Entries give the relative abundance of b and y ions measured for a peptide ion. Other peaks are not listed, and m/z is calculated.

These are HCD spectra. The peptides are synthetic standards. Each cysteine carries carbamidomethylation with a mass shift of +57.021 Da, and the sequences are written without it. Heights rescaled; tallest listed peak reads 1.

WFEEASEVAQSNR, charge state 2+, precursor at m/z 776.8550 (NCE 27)
Mz 175.119 Int 0.06 = y1
Mz 289.162 Int 0.06 = y2
Mz 334.155 Int 0.56 = b2
Mz 376.194 Int 0.35 = y3
Mz 445.720 Int 0.01 = y8^2+
Mz 463.198 Int 0.30 = b3
Mz 504.252 Int 0.34 = y4
Mz 545.760 Int 0.01 = y10^2+
Mz 575.290 Int 0.79 = y5
Mz 592.240 Int 0.16 = b4
Mz 610.281 Int 0.03 = y11^2+
Mz 663.277 Int 0.13 = b5
Mz 674.358 Int 0.56 = y6
Mz 683.815 Int 0.03 = y12^2+
Mz 750.309 Int 0.04 = b6
Mz 803.401 Int 0.38 = y7
Mz 879.352 Int 0.05 = b7
Mz 890.433 Int 0.97 = y8
Mz 961.470 Int 0.68 = y9
Mz 978.420 Int 0.05 = b8
Mz 1049.457 Int 0.02 = b9
Mz 1090.512 Int 0.53 = y10
Mz 1177.516 Int 0.02 = b10
Mz 1219.555 Int 1.00 = y11
Mz 1264.548 Int 0.01 = b11
Mz 1366.623 Int 0.22 = y12
Mz 1378.591 Int 0.01 = b12

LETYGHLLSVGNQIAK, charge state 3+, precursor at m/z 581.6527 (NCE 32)
Mz 147.113 Int 0.47 = y1
Mz 218.150 Int 0.29 = y2
Mz 243.134 Int 0.87 = b2
Mz 331.234 Int 0.12 = y3
Mz 344.182 Int 0.11 = b3
Mz 585.811 Int 0.15 = b11^2+
Mz 590.346 Int 0.25 = y11^2+
Mz 618.857 Int 0.29 = y12^2+
Mz 630.357 Int 0.68 = y6
Mz 700.388 Int 0.25 = y13^2+
Mz 701.325 Int 0.20 = b6
Mz 729.425 Int 0.20 = y7
Mz 750.912 Int 1.00 = y14^2+
Mz 815.433 Int 0.48 = y15^2+
Mz 816.457 Int 0.92 = y8
Mz 927.493 Int 0.12 = b8
Mz 929.541 Int 0.73 = y9
Mz 1042.625 Int 0.38 = y10

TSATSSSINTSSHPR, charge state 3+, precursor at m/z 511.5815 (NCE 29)
Mz 175.119 Int 0.03 = y1
Mz 189.087 Int 0.46 = b2
Mz 260.124 Int 0.06 = b3
Mz 272.172 Int 0.22 = y2
Mz 342.675 Int 0.04 = y6^2+
Mz 361.172 Int 0.06 = b4
Mz 399.696 Int 0.10 = y7^2+
Mz 409.231 Int 0.05 = y3
Mz 456.238 Int 0.05 = y8^2+
Mz 496.263 Int 0.08 = y4
Mz 499.754 Int 0.10 = y9^2+
Mz 543.270 Int 0.24 = y10^2+
Mz 583.295 Int 0.14 = y5
Mz 586.786 Int 0.48 = y11^2+
Mz 637.310 Int 0.70 = y12^2+
Mz 672.829 Int 1.00 = y13^2+
Mz 684.342 Int 0.17 = y6
Mz 716.345 Int 0.26 = y14^2+
Mz 798.385 Int 0.28 = y7
Mz 911.469 Int 0.04 = y8
Mz 998.501 Int 0.03 = y9
Mz 1085.533 Int 0.03 = y10
Mz 1172.565 Int 0.04 = y11

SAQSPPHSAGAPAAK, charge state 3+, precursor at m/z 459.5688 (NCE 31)
Mz 145.097 Int 0.03 = y3^2+
Mz 147.113 Int 0.18 = y1
Mz 159.076 Int 0.37 = b2
Mz 218.150 Int 0.16 = y2
Mz 287.135 Int 0.07 = b3
Mz 374.167 Int 0.03 = b4
Mz 386.240 Int 0.13 = y4
Mz 405.217 Int 0.21 = y9^2+
Mz 453.743 Int 0.28 = y10^2+
Mz 460.715 Int 0.03 = b10^2+
Mz 502.270 Int 1.00 = y11^2+
Mz 514.298 Int 0.09 = y6
Mz 545.786 Int 0.63 = y12^2+
Mz 585.336 Int 0.08 = y7
Mz 609.815 Int 0.14 = y13^2+
Mz 672.367 Int 0.23 = y8
Mz 809.426 Int 0.08 = y9
Mz 906.479 Int 0.18 = y10
Mz 1003.532 Int 0.08 = y11

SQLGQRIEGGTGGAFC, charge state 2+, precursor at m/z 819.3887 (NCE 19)
Mz 179.048 Int 0.51 = y1
Mz 216.098 Int 0.26 = b2
Mz 326.117 Int 1.00 = y2
Mz 329.182 Int 0.11 = b3
Mz 386.203 Int 0.03 = b4
Mz 397.154 Int 0.10 = y3
Mz 454.175 Int 0.09 = y4
Mz 511.197 Int 0.22 = y5
Mz 514.262 Int 0.04 = b5
Mz 564.294 Int 0.02 = b11^2+
Mz 592.805 Int 0.01 = b12^2+
Mz 612.245 Int 0.07 = y6
Mz 621.315 Int 0.11 = b13^2+
Mz 655.301 Int 0.03 = y13^2+
Mz 656.834 Int 0.54 = b14^2+
Mz 669.266 Int 0.10 = y7
Mz 670.363 Int 0.09 = b6
Mz 711.843 Int 0.20 = y14^2+
Mz 726.288 Int 0.36 = y8
Mz 730.368 Int 0.61 = b15^2+
Mz 775.873 Int 0.02 = y15^2+
Mz 783.447 Int 0.21 = b7
Mz 855.330 Int 0.15 = y9
Mz 912.490 Int 0.47 = b8
Mz 968.414 Int 0.06 = y10
Mz 969.511 Int 0.11 = b9
Mz 1026.533 Int 0.09 = b10
Mz 1124.515 Int 0.07 = y11
Mz 1127.580 Int 0.24 = b11
Mz 1184.602 Int 0.11 = b12
Mz 1241.623 Int 0.13 = b13
Mz 1252.574 Int 0.04 = y12
Mz 1309.595 Int 0.17 = y13
Mz 1312.660 Int 0.66 = b14
Mz 1422.679 Int 0.10 = y14
Mz 1459.729 Int 0.23 = b15

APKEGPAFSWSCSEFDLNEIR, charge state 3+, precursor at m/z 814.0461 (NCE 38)
Mz 169.097 Int 0.15 = b2
Mz 175.119 Int 0.38 = y1
Mz 288.203 Int 0.58 = y2
Mz 297.192 Int 0.07 = b3
Mz 326.177 Int 0.01 = b7^2+
Mz 417.246 Int 0.12 = y3
Mz 426.235 Int 0.08 = b4
Mz 483.256 Int 0.14 = b5
Mz 531.289 Int 0.32 = y4
Mz 536.267 Int 0.01 = b10^2+
Mz 580.309 Int 0.12 = b6
Mz 644.373 Int 1.00 = y5
Mz 651.346 Int 0.14 = b7
Mz 759.400 Int 0.58 = y6
Mz 798.414 Int 0.16 = b8
Mz 885.446 Int 0.20 = b9
Mz 906.468 Int 0.76 = y7
Mz 1035.510 Int 0.32 = y8
Mz 1071.526 Int 0.03 = b10
Mz 1122.543 Int 0.51 = y9
Mz 1158.558 Int 0.03 = b11
Mz 1282.573 Int 0.23 = y10
Mz 1369.605 Int 0.27 = y11
Mz 1555.685 Int 0.01 = y12

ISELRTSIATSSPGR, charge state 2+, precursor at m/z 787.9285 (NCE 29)
Mz 175.119 Int 0.01 = y1
Mz 201.123 Int 0.01 = b2
Mz 329.193 Int 0.01 = y3
Mz 330.166 Int 0.01 = b3
Mz 416.225 Int 0.01 = y4
Mz 443.250 Int 0.01 = b4
Mz 503.257 Int 0.01 = y5
Mz 566.807 Int 0.01 = y11^2+
Mz 599.351 Int 0.01 = b5
Mz 604.305 Int 0.01 = y6
Mz 623.349 Int 0.08 = y12^2+
Mz 675.342 Int 0.01 = y7
Mz 687.870 Int 0.01 = y13^2+
Mz 700.399 Int 0.01 = b6
Mz 731.386 Int 0.01 = y14^2+
Mz 787.431 Int 0.12 = b7
Mz 788.426 Int 1.00 = y8
Mz 875.458 Int 0.01 = y9
Mz 900.515 Int 0.01 = b8
Mz 971.552 Int 0.01 = b9
Mz 976.506 Int 0.02 = y10
Mz 1072.600 Int 0.01 = b10
Mz 1159.632 Int 0.01 = b11
Mz 1246.664 Int 0.01 = b12
Mz 1400.738 Int 0.01 = b14

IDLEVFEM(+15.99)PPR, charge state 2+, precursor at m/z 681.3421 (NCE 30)
Mz 175.119 Int 0.13 = y1
Mz 229.118 Int 0.41 = b2
Mz 342.202 Int 0.27 = b3
Mz 369.224 Int 0.37 = y3
Mz 471.245 Int 0.25 = b4
Mz 516.260 Int 0.19 = y4
Mz 570.313 Int 0.09 = b5
Mz 645.302 Int 0.31 = y5
Mz 792.371 Int 1.00 = y6
Mz 891.439 Int 0.73 = y7
Mz 1020.482 Int 0.34 = y8
Mz 1133.566 Int 0.14 = y9
Mz 1248.593 Int 0.13 = y10

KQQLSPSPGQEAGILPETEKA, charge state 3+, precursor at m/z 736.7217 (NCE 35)
Mz 218.150 Int 0.19 = y2
Mz 257.161 Int 0.05 = b2
Mz 337.671 Int 0.17 = y6^2+
Mz 347.193 Int 0.07 = y3
Mz 385.214 Int 0.08 = b7^2+
Mz 385.219 Int 0.08 = b3
Mz 394.213 Int 0.02 = y7^2+
Mz 433.740 Int 0.01 = b8^2+
Mz 448.240 Int 0.18 = y4
Mz 462.251 Int 0.04 = b9^2+
Mz 498.303 Int 0.18 = b4
Mz 526.280 Int 0.04 = b10^2+
Mz 577.283 Int 0.08 = y5
Mz 585.336 Int 0.19 = b5
Mz 590.801 Int 0.07 = b11^2+
Mz 626.320 Int 0.04 = b12^2+
Mz 654.831 Int 0.04 = b13^2+
Mz 674.336 Int 1.00 = y6
Mz 682.388 Int 0.03 = b6
Mz 711.373 Int 0.02 = b14^2+
Mz 720.372 Int 0.08 = y14^2+
Mz 769.420 Int 0.45 = b7
Mz 787.420 Int 0.32 = y7
Mz 900.504 Int 0.06 = y8
Mz 923.495 Int 0.10 = b9
Mz 957.525 Int 0.27 = y9
Mz 1028.562 Int 0.15 = y10
Mz 1051.553 Int 0.04 = b10
Mz 1157.605 Int 0.06 = y11
Mz 1180.596 Int 0.03 = b11
Mz 1308.654 Int 0.05 = b13